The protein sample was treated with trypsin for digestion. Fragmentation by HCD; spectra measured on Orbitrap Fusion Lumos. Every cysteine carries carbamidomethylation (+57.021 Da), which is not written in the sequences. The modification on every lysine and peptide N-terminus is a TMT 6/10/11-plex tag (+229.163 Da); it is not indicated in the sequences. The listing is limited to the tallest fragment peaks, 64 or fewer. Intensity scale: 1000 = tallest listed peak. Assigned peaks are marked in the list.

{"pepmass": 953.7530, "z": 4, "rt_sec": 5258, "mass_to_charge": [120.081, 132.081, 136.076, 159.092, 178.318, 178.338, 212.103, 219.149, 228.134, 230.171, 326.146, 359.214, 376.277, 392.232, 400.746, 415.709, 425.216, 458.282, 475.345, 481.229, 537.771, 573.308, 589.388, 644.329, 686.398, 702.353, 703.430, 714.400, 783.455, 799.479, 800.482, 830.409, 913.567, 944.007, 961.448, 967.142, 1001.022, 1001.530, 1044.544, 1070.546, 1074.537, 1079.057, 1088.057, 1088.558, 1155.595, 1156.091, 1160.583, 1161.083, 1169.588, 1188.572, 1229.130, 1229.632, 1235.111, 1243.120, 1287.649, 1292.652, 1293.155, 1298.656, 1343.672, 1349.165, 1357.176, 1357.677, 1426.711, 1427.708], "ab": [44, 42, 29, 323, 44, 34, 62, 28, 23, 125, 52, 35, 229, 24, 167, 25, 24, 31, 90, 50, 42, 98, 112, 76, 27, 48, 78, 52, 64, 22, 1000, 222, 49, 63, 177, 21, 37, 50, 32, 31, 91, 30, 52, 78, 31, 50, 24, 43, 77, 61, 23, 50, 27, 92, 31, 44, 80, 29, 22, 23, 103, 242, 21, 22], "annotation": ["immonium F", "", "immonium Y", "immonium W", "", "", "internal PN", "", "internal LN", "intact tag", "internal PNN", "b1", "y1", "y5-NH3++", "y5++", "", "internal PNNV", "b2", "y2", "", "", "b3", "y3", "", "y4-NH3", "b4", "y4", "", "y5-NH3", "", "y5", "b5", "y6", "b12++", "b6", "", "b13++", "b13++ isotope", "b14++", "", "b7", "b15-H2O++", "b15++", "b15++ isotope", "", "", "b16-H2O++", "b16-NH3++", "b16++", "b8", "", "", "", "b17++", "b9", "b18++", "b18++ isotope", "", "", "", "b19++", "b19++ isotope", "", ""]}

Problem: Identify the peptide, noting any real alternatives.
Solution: EVDEQMLNVQNKNSSYFVEWIPNNVK (confidence 99%)

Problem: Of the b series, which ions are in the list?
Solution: b1, b2, b3, b4, b5, b6, b7, b8, b9, b12, b13, b14, b15, b16, b17, b18 and b19.

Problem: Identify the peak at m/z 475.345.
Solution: mz=475.345; ion=y2; description=the last 2 residues (VK), charge 1+